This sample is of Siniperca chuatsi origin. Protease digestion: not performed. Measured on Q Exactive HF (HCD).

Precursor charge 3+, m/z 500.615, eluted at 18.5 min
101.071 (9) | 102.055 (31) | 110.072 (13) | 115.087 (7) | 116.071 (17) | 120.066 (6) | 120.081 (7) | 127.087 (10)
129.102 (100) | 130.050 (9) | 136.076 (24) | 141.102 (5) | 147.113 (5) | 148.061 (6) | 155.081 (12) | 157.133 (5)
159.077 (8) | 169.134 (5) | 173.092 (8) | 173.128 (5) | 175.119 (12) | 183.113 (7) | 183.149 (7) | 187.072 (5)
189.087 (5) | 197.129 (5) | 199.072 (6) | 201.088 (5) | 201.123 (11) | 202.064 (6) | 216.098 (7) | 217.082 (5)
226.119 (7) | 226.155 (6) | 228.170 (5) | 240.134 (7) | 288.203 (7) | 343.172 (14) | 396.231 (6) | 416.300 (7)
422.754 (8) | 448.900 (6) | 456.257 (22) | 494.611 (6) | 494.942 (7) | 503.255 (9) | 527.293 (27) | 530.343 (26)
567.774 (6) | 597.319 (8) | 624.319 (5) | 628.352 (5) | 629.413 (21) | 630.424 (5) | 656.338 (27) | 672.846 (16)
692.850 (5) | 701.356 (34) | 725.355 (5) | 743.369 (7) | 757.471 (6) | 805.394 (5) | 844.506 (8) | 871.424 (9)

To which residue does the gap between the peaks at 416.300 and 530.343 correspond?
Gap: 114.043 | Match: asparagine (N) | Residue mass: 114.043

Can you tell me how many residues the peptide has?
Residue count: 13.

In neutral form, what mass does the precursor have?
Evaluating 3 × (m/z − 1.00728) gives 1498.823 Da.

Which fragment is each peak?
y1 +R 175.119
y2 +L 288.203
y3 +K 416.300
y4 +N 530.343
y5 +V 629.413
y6 +Q 757.471
y7 +S 844.506
y7^2 422.754
b3 +RAD 343.172
b4 +I 456.257
b5 +A 527.293
b6 +E 656.338
b7 +S 743.369
b8 +Q 871.424
b7-18 725.355
precursor-18^3 494.611
precursor-17^3 494.942
immonium Q 101.071
immonium E 102.055

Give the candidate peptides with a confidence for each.
RADIAESQVNKLR, 0.99

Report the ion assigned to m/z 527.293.
That's b5 at m/z 527.293, in other words the first 5 residues (RADIA), charge 1+.

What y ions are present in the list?
y1, y2, y3, y4, y5, y6 and y7.